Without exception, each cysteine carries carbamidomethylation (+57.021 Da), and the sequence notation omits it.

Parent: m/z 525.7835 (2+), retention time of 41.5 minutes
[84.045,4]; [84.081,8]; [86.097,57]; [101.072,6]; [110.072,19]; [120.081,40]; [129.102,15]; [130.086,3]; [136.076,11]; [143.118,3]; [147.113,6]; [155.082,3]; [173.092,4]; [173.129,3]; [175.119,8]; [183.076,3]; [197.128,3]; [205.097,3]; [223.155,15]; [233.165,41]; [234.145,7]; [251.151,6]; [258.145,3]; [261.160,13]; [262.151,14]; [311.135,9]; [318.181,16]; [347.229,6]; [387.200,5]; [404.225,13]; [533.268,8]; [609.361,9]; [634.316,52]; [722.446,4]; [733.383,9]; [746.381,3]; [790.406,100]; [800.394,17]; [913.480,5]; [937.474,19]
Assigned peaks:
ion	m/z
y1	175.119
y4	404.225
y5	533.268
y6	634.316
y7	733.383
y8	790.406
y9	937.474
b2	261.160
b3	318.181
y4-NH3	387.200
a2	233.165
internal FG	205.097
internal GVT	258.145
Imm-E-H2O	84.045
Imm-L/I	86.097
Imm-F	120.081
Top candidate: LFGVTETGAR (0.99)
PTMs: none; Molecular formula: C46H75N13O15; Calculated mass: 1049.5506 Da; Mass error: +1.8 ppm; Intensity explained: 68%; Backbone bonds with an ion: 7 of 9; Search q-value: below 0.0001; Protein match: ABC transporter ATP-binding protein (FUT82_03055, A0A0B7GZ12); Location: 8-17

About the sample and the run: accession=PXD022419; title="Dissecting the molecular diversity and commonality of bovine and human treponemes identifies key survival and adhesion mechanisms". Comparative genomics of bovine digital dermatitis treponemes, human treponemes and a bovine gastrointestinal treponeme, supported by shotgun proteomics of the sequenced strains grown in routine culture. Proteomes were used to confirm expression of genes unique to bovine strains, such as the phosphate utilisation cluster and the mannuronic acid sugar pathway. Experimental condition: organism: Treponema phagedenis; material: cell pellet. Protein digestion was performed with trypsin. Instrument = Q Exactive.